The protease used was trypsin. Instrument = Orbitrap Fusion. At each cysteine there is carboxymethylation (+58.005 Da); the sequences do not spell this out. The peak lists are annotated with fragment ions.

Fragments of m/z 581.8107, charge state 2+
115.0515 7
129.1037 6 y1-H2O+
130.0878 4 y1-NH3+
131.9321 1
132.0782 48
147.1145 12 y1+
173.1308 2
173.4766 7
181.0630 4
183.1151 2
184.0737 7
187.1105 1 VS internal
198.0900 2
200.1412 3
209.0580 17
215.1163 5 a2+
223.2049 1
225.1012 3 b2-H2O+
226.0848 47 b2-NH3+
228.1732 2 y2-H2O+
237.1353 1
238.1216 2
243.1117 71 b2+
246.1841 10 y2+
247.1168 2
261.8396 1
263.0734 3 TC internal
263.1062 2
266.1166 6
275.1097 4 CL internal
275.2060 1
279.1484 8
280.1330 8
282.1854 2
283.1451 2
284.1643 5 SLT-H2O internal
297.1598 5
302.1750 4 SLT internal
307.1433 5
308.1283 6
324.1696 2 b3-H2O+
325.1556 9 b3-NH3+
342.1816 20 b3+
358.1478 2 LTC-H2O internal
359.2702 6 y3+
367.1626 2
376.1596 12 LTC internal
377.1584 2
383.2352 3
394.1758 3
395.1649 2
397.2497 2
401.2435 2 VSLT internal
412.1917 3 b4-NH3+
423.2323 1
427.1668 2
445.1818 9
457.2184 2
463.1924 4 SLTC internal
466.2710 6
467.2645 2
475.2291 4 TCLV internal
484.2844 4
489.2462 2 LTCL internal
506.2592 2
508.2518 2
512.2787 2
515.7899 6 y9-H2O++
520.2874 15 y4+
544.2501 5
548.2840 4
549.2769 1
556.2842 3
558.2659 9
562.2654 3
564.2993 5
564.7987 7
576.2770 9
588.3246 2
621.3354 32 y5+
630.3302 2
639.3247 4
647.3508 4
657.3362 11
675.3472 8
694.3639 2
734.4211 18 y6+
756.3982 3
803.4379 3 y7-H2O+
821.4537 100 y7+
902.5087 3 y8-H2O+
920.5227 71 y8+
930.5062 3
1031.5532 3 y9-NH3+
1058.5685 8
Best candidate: NQVSLTCLVK
Confidence: 0.99
Elemental formula: C49H87N13O17S
Calculated monoisotopic mass: 1161.6064 Da
Mass error: +0.4 ppm
Bond coverage: 8 of 9